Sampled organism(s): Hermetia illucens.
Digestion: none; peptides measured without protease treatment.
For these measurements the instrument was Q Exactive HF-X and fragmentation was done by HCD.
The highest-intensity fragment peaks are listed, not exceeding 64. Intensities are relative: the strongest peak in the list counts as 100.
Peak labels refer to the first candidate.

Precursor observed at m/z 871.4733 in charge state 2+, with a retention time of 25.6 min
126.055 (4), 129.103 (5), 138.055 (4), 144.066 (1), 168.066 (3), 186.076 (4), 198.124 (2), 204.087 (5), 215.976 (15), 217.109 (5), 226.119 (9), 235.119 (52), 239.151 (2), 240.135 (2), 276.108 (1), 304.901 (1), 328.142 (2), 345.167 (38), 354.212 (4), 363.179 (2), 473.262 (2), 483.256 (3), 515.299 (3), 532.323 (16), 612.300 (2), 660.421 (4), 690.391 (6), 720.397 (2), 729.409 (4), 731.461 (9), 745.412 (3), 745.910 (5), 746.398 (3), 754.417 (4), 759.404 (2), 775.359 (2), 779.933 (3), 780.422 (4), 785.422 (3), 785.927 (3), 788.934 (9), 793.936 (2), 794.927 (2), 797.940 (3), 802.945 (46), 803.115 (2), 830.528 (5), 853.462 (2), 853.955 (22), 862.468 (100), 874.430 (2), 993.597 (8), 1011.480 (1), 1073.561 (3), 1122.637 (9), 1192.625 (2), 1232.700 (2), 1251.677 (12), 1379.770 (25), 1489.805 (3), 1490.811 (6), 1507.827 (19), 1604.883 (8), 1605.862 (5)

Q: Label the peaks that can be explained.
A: 198.124 (internal-PQ-CO); 217.109 (b2-H2O); 226.119 (internal-PQ); 235.119 (b2); 345.167 (b3-H2O); 354.212 (internal-PQK); 363.179 (b3); 473.262 (b4-H2O); 483.256 (internal-PQKE); 515.299 (y4-NH3); 532.323 (y4); 612.300 (internal-PQKEE); 660.421 (y5); 690.391 (y11++); 731.461 (y6); 745.412 (y12-H2O++); 745.910 (y12-NH3++); 754.417 (y12++); 775.359 (internal-PQKEEY); 779.933 (b13-H2O++); 780.422 (b13-NH3++); 788.934 (b13++); 793.936 (y13-H2O++); 802.945 (y13++); 830.528 (y7); 862.468 (precursor-H2O++); 993.597 (y8); 1011.480 (b8); 1122.637 (y9); 1192.625 (b10-H2O); 1251.677 (y10); 1379.770 (y11); 1489.805 (y12-H2O); 1490.811 (y12-NH3); 1507.827 (y12); 1604.883 (y13)

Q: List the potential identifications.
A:
- HPQKEEYVAKPLRF (confident, 99%)

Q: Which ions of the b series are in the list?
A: b2, b3, b8 and b13.

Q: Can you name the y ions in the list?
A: y4, y5, y6, y7, y8, y9, y10, y11, y12 and y13.

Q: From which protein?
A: Pupal cuticle protein Edg-78E (HERILL_LOCUS13156, A0A7R8V1D0), residues 118 to 131.